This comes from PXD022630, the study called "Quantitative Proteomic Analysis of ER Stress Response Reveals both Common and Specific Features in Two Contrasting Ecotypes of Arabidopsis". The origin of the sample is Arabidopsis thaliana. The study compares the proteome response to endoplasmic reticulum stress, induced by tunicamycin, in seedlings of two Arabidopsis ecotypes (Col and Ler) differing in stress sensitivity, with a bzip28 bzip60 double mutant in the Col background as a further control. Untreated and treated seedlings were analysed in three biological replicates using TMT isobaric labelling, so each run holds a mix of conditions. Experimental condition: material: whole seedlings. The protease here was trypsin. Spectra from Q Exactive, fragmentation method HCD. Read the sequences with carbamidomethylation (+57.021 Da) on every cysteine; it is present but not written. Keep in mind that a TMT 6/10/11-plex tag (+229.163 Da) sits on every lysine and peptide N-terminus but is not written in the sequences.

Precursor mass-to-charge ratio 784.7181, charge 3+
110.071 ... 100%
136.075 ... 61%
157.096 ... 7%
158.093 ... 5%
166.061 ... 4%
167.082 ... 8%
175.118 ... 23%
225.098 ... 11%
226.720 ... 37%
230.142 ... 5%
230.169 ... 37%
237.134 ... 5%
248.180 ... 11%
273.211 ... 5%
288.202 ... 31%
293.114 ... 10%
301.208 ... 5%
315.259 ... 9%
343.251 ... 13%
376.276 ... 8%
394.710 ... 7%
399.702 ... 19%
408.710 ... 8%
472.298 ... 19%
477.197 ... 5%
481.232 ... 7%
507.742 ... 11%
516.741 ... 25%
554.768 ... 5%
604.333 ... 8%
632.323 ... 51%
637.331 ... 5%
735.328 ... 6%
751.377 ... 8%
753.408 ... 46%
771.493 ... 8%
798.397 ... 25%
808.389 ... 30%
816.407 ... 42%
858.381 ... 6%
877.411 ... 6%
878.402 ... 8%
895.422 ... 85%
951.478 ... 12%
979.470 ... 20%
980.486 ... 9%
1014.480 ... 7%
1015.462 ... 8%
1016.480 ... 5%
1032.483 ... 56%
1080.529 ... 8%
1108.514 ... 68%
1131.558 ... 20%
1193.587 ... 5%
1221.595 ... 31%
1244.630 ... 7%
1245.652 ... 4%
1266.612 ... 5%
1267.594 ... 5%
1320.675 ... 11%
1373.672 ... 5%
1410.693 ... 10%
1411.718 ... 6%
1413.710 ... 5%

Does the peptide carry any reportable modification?
No, none to report.

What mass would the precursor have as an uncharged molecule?
By the relation M = (m/z − 1.00728) × 3, M is 2351.132 Da.

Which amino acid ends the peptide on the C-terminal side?
Arginine (R)

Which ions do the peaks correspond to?
110.07 imm H | 136.08 imm Y | 158.09 y1-NH3 | 175.12 y1 | 225.10 int(HS) | 230.17 intact tag | 237.13 int(VH) | 288.20 y2 | 293.11 int(YE) | 315.26 a1 | 343.25 b1 | 472.30 b2 | 477.20 int(PSYE) | 507.74 y9-H2O 2+ | 516.74 y9 2+ | 604.33 a3 | 632.32 b3 | 637.33 y5 | 751.38 y6 | 798.40 b5-H2O | 808.39 y7 | 816.41 b5 | 877.41 y8-H2O | 878.40 y8-NH3 | 895.42 y8 | 951.48 a6 | 979.47 b6 | 980.49 b6 M+1 | 1014.48 y9-H2O | 1015.46 y9-NH3 | 1016.48 y9-NH3 M+1 | 1032.48 y9 | 1080.53 a7 | 1108.51 b7 | 1131.56 y10 | 1193.59 a8 | 1221.60 b8 | 1244.63 y11 | 1245.65 y11 M+1 | 1320.68 b9 | 1373.67 y12

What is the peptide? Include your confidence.
IECPSYELVHSGNGYEIR
Estimated confidence: 99%